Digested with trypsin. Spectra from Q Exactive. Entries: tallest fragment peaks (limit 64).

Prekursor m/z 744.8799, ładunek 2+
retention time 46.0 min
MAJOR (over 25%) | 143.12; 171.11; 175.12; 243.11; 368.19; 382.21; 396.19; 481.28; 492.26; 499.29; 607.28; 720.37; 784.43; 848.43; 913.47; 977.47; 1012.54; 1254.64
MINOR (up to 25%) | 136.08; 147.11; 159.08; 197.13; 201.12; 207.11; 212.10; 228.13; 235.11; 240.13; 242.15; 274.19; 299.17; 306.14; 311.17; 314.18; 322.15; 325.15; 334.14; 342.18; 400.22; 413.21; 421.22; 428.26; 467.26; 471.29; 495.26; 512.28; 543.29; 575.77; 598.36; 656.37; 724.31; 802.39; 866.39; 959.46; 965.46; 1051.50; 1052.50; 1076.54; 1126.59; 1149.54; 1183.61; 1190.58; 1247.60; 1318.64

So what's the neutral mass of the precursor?
Take the m/z, subtract 1.00728, multiply what remains by 2, and you get 1487.745 Da.

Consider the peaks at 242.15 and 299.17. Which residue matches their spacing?
Peak-to-peak difference 57.02; matches glycine (G), residue mass 57.02.

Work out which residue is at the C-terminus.
Arginine, R.

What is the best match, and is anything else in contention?
AVAGNVEQLDAVM[+15.9949]R (prob. 0.99)

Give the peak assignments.
mz,ion
143.12,a2
171.11,b2
175.12,y1
228.13,int VAG
242.15,b3
243.11,int AGN
299.17,b4
322.15,y2
342.18,int VAGN
396.19,b5-17
413.21,b5
421.22,y3
428.26,y4-64
492.26,y4
495.26,b6-17
512.28,b6
543.29,y5-64
607.28,y5
656.37,y6-64
720.37,y6
784.43,y7-64
848.43,y7
913.47,y8-64
959.46,y8-18
977.47,y8
1012.54,y9-64
1051.50,b11-17
1052.50,b11-17 M+1
1076.54,y9
1126.59,y10-64
1183.61,y11-64
1190.58,y10
1247.60,y11
1254.64,y12-64
1318.64,y12

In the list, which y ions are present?
y1, y2, y3, y4, y5, y6, y7, y8, y9, y10, y11 and y12.

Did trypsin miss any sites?
No missed cleavages.